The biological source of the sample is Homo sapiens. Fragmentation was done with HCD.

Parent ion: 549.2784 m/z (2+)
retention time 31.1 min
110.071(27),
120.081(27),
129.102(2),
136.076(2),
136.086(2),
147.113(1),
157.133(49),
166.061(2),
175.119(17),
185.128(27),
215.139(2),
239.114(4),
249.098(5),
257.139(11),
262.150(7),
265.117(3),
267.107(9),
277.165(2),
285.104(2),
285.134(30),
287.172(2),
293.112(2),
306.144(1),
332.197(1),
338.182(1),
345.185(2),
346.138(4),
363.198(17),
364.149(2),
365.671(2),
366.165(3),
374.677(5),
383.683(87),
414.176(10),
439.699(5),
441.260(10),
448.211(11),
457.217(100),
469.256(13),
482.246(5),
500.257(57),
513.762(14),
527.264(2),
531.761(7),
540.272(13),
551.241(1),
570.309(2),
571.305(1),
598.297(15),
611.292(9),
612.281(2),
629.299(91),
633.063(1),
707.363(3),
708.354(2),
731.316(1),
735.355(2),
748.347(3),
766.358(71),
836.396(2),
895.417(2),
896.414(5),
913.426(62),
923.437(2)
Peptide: AIFHEHTSR
Certainty: 99%
Mods: none
Calculated monoisotopic mass: 1096.5414 Da
Matched intensity: 93%
Bonds covered: 8 of 8
Source protein: Catenin alpha-3 (CTNNA3, Q9UI47)
Protein positions: 416-424
Protein's organism: Homo sapiens
Observed mass: 1096.542 Da
Peak labels: 457.217 is y(7)++, 629.299 is y(5), 383.683 is y(6)++, 766.358 is y(6), 913.426 is y(7), 500.257 is y(4), 157.133 is a(2), 285.134 is int. FH, 185.128 is b(2), 110.071 is immonium H, 120.081 is immonium F, 363.198 is y(3), 175.119 is y(1), 598.297 is b(5), 513.762 is y(8)++, 540.272 is p-H2O++, 469.256 is b(4), 257.139 is int. FH-CO, 448.211 is y(7)-H2O++, 414.176 is int. FHE, 441.260 is a(4), 611.292 is y(5)-H2O, 267.107 is int. HE, 262.150 is y(2), 374.677 is y(6)-H2O++, 482.246 is y(4)-H2O, 249.098 is int. HE-H2O, 239.114 is int. HT, 707.363 is a(6), 748.347 is y(6)-H2O, 735.355 is b(6), 895.417 is y(7)-H2O, 836.396 is b(7), 527.264 is int. IFHE, 923.437 is b(8), 345.185 is y(3)-H2O, 332.197 is b(3), 306.144 is y(5)-H2O++